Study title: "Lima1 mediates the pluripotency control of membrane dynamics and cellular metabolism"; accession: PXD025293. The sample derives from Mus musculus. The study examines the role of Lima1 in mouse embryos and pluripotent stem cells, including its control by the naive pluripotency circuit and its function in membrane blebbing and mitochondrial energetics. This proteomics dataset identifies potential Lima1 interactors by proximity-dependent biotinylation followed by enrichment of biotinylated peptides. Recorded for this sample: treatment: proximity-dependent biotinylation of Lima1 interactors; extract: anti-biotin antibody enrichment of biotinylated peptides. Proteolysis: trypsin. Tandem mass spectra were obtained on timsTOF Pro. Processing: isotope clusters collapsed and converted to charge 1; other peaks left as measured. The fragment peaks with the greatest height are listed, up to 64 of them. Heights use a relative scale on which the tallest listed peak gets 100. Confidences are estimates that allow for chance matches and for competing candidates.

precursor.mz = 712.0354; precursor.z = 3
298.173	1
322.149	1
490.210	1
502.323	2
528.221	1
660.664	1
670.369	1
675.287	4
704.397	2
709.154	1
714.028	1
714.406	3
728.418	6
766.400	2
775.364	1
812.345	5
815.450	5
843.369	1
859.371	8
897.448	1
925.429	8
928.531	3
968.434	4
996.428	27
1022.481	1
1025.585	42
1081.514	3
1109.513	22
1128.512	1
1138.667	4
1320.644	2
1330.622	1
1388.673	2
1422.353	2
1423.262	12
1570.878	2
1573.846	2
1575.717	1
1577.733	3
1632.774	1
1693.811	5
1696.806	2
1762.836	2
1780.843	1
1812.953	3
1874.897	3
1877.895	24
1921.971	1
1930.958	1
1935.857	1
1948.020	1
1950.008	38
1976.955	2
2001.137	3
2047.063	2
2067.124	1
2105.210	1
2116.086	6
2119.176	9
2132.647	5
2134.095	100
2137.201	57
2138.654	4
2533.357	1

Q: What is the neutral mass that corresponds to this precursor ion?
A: 2133.084 Da, obtained as 3 × (m/z − 1.00728).

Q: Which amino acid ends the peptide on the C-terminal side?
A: K, that is, lysine.

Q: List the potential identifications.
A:
  SPHNFEFHLPLSPEELLK | firm

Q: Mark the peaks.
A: y4 (502.32), y6 (728.42), y7 (815.45), y8 (928.53), y9 (1025.59), y10 (1138.67), y15 (1812.95), y16 (1950.01), y17 (2047.06), b3 (322.15), b7 (859.37), b8 (996.43), b9 (1109.51), b14 (1632.77), b16 (1874.90), b8-NH3 2+ (490.21), b12-H2O (1388.67), a8 (968.43), a9 (1081.51), prec (2134.10), int PLS (298.17), int HNFE (528.22)

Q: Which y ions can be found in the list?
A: y4, y6, y7, y8, y9, y10, y15, y16 and y17.

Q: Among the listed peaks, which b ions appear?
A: b3, b7, b8, b9, b14 and b16.

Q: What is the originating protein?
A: Condensin complex subunit 1 (Ncapd2, Q8K2Z4), residues 2 to 19.

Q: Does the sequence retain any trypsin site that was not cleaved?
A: The peptide contains none.